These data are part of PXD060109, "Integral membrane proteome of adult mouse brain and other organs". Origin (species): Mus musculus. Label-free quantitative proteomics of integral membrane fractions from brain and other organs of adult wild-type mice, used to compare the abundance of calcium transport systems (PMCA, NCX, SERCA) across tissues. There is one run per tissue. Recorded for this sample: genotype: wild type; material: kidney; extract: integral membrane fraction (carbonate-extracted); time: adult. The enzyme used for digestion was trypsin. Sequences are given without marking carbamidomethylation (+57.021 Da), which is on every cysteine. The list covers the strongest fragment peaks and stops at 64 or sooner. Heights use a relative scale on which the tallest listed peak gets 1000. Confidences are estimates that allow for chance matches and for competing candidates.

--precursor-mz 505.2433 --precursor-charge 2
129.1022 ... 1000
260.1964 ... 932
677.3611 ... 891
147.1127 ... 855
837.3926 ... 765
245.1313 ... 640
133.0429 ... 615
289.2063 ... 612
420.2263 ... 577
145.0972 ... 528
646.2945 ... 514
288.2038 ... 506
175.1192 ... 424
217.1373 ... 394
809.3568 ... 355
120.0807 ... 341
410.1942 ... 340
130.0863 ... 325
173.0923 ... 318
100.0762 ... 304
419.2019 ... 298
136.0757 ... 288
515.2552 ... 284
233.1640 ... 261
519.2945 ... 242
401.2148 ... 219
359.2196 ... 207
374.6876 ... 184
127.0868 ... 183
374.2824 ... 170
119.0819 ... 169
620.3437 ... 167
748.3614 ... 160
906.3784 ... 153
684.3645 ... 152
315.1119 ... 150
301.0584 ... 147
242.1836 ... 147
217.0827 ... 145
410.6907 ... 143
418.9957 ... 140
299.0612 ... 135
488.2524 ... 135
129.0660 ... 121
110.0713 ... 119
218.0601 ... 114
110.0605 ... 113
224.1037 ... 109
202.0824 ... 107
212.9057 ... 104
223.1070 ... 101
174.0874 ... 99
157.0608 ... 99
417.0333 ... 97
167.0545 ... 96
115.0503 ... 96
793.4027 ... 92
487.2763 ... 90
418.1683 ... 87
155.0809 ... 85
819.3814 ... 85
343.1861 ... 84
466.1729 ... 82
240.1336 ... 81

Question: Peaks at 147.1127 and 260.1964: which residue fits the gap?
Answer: Difference 113.0837, in line with leucine or isoleucine (L/I) (residue mass 113.0841).

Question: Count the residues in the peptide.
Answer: 9 amino acid residues.

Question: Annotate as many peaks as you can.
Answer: 147.1127 -> y1 | 260.1964 -> y2 | 420.2263 -> y3 | 519.2945 -> y4 | 620.3437 -> y5 | 677.3611 -> y6 | 837.3926 -> y7 | 419.2019 -> y7(2+) | 173.0923 -> b2 | 129.1022 -> y1-18 | 130.0863 -> y1-17 | 242.1836 -> y2-18 | 819.3814 -> y7-18 | 410.1942 -> y7-18(2+) | 410.6907 -> y7-17(2+) | 155.0809 -> b2-18 | 315.1119 -> b3-18 | 145.0972 -> a2 | 133.0429 -> imm. C(cam)

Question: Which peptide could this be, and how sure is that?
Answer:
1. ATCGTVCLK 99%
Likely co-fragmented peptide: NSYMNPER/2 at m/z 505.72, with 175.1192 -> y1 | 202.0824 -> b2 | 401.2148 -> y3 | 515.2552 -> y4 | 646.2945 -> y5 | 809.3568 -> y6